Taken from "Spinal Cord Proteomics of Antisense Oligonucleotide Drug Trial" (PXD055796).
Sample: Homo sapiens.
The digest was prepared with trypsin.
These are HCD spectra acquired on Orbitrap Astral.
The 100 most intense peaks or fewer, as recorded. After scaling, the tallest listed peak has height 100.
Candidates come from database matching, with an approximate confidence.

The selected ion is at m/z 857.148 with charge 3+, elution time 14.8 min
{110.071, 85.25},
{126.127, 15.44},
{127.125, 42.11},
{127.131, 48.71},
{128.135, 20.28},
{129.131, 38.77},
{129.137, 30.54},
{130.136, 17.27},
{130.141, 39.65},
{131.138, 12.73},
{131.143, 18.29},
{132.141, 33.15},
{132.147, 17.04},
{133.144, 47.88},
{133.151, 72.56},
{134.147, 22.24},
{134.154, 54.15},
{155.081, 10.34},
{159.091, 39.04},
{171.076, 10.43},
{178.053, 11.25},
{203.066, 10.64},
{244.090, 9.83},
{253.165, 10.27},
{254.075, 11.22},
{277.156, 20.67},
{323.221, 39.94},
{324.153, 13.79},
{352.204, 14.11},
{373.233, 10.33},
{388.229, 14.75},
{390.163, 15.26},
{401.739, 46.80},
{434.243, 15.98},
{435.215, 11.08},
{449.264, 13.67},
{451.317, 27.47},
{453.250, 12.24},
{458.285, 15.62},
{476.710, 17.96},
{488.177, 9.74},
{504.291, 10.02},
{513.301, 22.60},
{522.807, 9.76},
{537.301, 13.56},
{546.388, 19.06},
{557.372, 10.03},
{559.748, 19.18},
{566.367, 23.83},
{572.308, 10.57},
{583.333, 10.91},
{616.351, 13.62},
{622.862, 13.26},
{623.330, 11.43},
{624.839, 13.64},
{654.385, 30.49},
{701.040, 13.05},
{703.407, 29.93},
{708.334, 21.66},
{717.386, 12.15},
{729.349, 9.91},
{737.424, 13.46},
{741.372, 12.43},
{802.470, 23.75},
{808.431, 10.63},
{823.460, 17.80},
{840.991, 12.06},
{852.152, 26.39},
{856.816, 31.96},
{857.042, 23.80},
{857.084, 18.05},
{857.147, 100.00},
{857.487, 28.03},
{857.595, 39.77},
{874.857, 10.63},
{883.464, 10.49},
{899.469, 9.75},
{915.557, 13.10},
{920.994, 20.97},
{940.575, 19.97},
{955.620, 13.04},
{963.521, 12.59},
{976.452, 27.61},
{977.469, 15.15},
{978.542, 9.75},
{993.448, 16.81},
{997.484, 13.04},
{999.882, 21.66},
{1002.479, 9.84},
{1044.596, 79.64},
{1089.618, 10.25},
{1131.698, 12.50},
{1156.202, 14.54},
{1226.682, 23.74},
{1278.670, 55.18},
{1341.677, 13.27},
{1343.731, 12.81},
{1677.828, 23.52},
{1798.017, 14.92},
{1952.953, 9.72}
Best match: (+304.21)-NGLNVLELWHGVTYAFK(+304.21), probability 90%
Monoisotopic mass: 2568.4350 Da
Bond coverage: 7 of 16
Protein's organism: Homo sapiens
Stretches of unproven order: N1-N4, L8-W9, G11-F16
Annotation:
- 110.071: Imm-H
- 126.127: tag reporter
- 127.125: tag reporter
- 127.131: tag reporter
- 128.135: tag reporter
- 129.131: tag reporter
- 129.137: tag reporter
- 130.136: tag reporter
- 130.141: tag reporter
- 131.138: tag reporter
- 131.143: tag reporter
- 132.141: tag reporter
- 132.147: tag reporter
- 133.144: tag reporter
- 133.151: tag reporter
- 134.147: tag reporter
- 134.154: tag reporter
- 159.091: Imm-W
- 451.317: y1
- 703.407: b4
- 802.470: b5
- 857.147: p^3
- 857.487: p^3 iso1
- 915.557: b6
- 1044.596: b7
- 1089.618: y7
- 1226.682: y8